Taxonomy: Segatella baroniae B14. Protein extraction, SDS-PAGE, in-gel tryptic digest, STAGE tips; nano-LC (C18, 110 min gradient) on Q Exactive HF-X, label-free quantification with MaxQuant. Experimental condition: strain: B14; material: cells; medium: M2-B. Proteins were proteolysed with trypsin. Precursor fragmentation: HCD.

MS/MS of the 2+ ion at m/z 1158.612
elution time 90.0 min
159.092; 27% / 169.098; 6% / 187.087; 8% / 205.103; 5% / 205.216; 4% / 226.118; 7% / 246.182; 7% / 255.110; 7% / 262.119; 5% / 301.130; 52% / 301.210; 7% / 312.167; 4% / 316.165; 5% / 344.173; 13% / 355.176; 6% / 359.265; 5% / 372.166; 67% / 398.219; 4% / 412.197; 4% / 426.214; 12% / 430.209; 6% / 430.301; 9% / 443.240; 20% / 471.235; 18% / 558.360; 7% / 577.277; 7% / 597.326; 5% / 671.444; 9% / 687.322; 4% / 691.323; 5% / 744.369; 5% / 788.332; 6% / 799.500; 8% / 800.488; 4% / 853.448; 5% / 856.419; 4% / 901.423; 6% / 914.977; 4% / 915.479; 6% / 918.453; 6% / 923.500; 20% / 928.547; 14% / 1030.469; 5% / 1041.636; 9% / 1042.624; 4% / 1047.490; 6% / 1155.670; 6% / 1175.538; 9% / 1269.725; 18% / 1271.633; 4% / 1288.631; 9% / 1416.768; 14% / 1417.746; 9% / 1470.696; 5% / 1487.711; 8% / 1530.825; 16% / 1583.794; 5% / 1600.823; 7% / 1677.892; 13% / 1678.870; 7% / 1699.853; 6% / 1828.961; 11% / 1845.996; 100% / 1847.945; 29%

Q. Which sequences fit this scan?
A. GGWAVPAFNFNNLEQLQAIVK [0.99]

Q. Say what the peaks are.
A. y2+ +VK (246.18), y3+ +I (359.27), y4+ +A (430.30), y5+ +Q (558.36), y6+ +L (671.44), y7+ +Q (799.50), y8+ +E (928.55), y9+ +L (1041.64), y10+ +N (1155.67), y11+ +N (1269.73), y12+ +F (1416.77), y13+ +N (1530.83), y14+ +F (1677.89), y16+ +PA (1846.00), y16++ (923.50), b3+ +GGW (301.13), b4+ +A (372.17), b5+ +V (471.24), b10+ (1047.49), y16-NH3+ (1828.96), y16-NH3++ (914.98), b10-NH3+ (1030.47), a4+ (344.17), a5+ (443.24), internal PA (169.10), internal FN (262.12), internal PAF (316.17), internal PAFN (430.21), internal PAFNF (577.28), internal PAFNFN (691.32), immonium W (159.09), y16-NH3++ M+1 (915.48)

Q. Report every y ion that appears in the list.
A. y2, y3, y4, y5, y6, y7, y8, y9, y10, y11, y12, y13, y14 and y16.

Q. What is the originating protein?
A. Fructose-1,6-bisphosphate aldolase, class II (fba, D8E032), residues 23 to 43.